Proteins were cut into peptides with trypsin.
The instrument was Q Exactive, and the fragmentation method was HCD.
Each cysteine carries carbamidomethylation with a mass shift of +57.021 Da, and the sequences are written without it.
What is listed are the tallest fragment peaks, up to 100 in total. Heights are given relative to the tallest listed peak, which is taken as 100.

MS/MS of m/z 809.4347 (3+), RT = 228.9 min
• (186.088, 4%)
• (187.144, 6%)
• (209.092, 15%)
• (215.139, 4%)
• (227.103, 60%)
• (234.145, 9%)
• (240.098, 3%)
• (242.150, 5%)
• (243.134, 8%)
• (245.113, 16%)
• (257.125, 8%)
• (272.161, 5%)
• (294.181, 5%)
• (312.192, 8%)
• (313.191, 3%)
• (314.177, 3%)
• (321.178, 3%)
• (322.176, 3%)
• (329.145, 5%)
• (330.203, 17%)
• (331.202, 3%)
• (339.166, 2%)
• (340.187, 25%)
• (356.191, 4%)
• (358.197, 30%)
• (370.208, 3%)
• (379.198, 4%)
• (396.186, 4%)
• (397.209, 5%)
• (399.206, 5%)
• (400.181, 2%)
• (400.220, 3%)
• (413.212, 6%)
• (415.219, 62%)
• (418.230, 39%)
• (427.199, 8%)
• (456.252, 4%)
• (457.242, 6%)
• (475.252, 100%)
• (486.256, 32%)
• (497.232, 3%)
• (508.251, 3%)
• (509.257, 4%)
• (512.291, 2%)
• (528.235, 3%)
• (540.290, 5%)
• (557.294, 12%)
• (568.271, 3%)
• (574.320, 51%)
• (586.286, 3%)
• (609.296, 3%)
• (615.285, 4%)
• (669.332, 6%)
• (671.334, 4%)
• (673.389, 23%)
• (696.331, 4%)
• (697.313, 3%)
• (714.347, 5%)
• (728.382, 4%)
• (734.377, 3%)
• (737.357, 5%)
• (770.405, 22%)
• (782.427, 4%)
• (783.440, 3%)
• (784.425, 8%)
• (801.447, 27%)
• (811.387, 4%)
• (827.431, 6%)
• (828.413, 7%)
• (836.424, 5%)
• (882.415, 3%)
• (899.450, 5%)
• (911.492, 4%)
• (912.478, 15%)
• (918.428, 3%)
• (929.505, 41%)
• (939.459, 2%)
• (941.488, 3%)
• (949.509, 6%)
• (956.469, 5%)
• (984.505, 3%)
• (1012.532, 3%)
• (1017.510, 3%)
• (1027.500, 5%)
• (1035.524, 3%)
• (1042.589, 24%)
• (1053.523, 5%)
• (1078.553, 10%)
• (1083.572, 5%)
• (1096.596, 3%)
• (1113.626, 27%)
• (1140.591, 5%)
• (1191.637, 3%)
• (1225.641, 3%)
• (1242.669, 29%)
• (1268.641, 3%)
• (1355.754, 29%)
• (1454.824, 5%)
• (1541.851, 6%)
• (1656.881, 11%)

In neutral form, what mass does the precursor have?
That works out to 2425.282 Da: (m/z − 1.00728) × 3.

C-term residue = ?
Lysine, written K.

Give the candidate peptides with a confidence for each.
(+42.01)-TTLGAANVDSVLEAIQQVVGPSSK, high

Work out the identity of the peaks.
{"y2": 234.15, "y3": 321.18, "y4": 418.23, "y5": 475.25, "y6": 574.32, "y7": 673.39, "y8": 801.45, "y9": 929.51, "y10": 1042.59, "y11": 1113.63, "y12": 1242.67, "y13": 1355.75, "y14": 1454.82, "y15": 1541.85, "y16": 1656.88, "b2": 245.11, "b3": 358.20, "b4": 415.22, "b5": 486.26, "b6": 557.29, "b7": 671.33, "b8": 770.41, "y4-18": 400.22, "y5-18": 457.24, "y8-18": 783.44, "y8-17": 784.43, "y9-18": 911.49, "y9-17": 912.48, "y9-18(2+)": 456.25, "y11-17": 1096.60, "y12-17": 1225.64, "b2-18": 227.10, "b3-18": 340.19, "b4-18": 397.21, "b11-18": 1053.52, "a3": 330.20, "AN internal": 186.09, "TL-28 internal": 187.14, "TL internal": 215.14, "IQ internal": 242.15, "LE internal": 243.13, "QQ internal": 257.13, "TLG internal": 272.16, "NVD internal": 329.15, "QQV internal": 356.19, "IQQ internal": 370.21, "ANVD internal": 400.18}